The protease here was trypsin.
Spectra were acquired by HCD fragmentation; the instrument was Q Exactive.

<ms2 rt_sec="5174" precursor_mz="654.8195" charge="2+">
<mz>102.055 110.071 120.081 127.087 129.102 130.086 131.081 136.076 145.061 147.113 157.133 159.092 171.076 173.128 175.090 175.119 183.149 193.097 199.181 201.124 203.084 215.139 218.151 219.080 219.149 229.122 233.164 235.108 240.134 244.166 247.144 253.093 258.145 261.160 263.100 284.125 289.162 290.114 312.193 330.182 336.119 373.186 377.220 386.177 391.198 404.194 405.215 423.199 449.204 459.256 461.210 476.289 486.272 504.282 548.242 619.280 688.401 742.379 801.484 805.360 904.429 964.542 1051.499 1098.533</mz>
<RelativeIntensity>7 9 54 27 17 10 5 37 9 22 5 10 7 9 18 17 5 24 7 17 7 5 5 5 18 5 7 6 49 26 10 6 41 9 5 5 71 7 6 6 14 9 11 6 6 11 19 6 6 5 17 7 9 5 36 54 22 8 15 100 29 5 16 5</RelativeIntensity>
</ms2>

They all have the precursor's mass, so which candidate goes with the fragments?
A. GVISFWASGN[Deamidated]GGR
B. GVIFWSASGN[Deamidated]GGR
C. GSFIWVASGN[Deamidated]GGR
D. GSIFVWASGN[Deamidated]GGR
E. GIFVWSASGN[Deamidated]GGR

D, GSIFVWASGN[Deamidated]GGR. Match counts for b and y ions: 8 for A, 6 for B, 9 for C, 13 for D and 6 for E.

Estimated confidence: near certain, 98%
Fragment matches:
ion	m/z
y8+	805.36
y3+	289.16
y7+	619.28
imm F	120.08
b3-H2O+	240.13
b3+	258.15
y6+	548.24
y9+	904.43
b4+	405.22
int(FV-CO)	219.15
y1+	175.12
y5+	461.21
int(SI)	201.12
y10+	1051.50
a4+	377.22
y4+	404.19
int(FV)	247.14
imm W	159.09
int(IF)	261.16
b2+	145.06
int(SI-CO)	173.13
b5-H2O+	486.27
a5+	476.29
int(IF-CO)	233.16
y4-H2O+	386.18
b5+	504.28